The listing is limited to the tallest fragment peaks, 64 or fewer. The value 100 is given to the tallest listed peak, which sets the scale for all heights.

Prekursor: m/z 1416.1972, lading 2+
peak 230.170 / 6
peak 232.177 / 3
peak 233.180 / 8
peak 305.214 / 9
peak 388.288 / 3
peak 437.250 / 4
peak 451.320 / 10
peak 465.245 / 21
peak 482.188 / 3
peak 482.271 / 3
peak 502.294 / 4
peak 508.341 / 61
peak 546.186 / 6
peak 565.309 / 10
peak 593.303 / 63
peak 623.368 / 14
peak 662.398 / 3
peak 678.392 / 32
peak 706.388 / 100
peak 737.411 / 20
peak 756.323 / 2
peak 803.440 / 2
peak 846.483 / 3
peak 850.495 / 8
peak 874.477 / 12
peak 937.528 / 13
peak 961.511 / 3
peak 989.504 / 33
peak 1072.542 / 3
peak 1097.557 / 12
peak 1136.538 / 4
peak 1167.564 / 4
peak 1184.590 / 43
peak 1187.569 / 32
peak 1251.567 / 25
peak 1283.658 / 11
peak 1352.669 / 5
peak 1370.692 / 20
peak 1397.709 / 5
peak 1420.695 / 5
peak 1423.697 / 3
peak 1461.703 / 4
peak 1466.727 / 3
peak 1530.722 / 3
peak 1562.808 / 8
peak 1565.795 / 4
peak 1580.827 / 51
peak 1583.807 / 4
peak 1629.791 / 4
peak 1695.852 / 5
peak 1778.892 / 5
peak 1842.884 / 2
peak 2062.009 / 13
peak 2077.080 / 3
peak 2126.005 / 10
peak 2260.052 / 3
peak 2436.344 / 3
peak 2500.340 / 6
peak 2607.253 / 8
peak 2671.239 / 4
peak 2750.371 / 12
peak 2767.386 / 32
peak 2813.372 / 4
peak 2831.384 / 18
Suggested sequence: (tmtpro)-C(cam)QLPADM(ox)DPLSVSC(cam)SLNDGK(tmtpro) 0.99
Molecular formula: C105[13C]14H197N27[15N]4O41S3 | Calculated mass: 2830.3796 Da | Intensity explained: 85% | Bond coverage: 18 of 19 | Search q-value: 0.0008 | Species: Python bivittatus | Precursor neutral mass: 2830.380 Da | Residues whose order the peaks leave open: P9-L10
Peak annotations: cleaved tag 305.214 | a1 437.250 | y1 451.320 | b1 465.245 | y2 508.341 | PADM(ox)D internal 546.186 | a2 565.309 | b2 593.303 | y3 623.368 | a3 678.392 | b3 706.388 | y4 737.411 | b4 803.440 | a5 846.483 | y5 850.495 | b5 874.477 | y6 937.528 | a6 961.511 | b6 989.504 | b7-CH4SO 1072.542 | y7 1097.557 | b7 1136.538 | y8-NH3 1167.564 | y8 1184.590 | b8-CH4SO 1187.569 | b8 1251.567 | y9 1283.658 | y10-H2O 1352.669 | y10 1370.692 | b10-CH4SO 1397.709 | b10 1461.703 | b11-H2O 1530.722 | y12-H2O 1562.808 | y12 1580.827 | b12-CH4SO 1583.807 | b12-H2O 1629.791 | y13 1695.852 | y14-CH4SO 1778.892 | y14 1842.884 | y17-CH4SO 2062.009 | y17 2126.005 | b18-CH4SO 2260.052 | prec 2831.384

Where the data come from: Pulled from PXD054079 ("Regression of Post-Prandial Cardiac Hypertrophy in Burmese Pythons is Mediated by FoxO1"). Sample origin: Python bivittatus. Sample conditions: material: heart ventricle tissue; mixed: pooled feeding timepoints (TMT multiplex). The sample was digested using trypsin. The data come from Q Exactive HF-X. These are deconvoluted peaks, so an ion of higher charge, the precursor included, can appear at its 1+ m/z.